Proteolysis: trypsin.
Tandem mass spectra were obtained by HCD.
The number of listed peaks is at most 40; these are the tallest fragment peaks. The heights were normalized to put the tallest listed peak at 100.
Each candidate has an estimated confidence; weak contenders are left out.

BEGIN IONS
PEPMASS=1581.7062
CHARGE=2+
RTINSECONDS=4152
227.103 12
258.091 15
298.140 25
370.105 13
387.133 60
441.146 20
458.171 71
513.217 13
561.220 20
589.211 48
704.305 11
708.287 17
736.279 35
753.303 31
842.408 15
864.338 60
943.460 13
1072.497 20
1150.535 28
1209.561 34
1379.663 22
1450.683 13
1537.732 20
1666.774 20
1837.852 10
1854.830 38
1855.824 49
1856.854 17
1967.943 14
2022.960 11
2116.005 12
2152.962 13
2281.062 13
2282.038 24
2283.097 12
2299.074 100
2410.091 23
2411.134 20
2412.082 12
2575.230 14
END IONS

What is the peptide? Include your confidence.
C(+57.02)PEAMFQPSFLGMESAGIHETSYNSIMK
Certainty: secure, 99%
Also possible: none

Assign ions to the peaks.
internal PE: 227.103
b2: 258.091
internal PEA: 298.140
b3: 387.133
b4: 458.171
a5: 561.220
b5: 589.211
internal PEAMFQ: 704.305
a6: 708.287
b6: 736.279
y7: 842.408
b7: 864.338
y8: 943.460
y9: 1072.497
y10: 1209.561
y12: 1379.663
y14: 1537.732
y15: 1666.774
y17: 1854.830
y17 isotope: 1855.824
y21-H2O: 2281.062
y21-NH3: 2282.038
y21: 2299.074
y22-NH3: 2410.091

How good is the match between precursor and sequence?
Theory gives m/z 1581.7056; the error is then +0.4 ppm.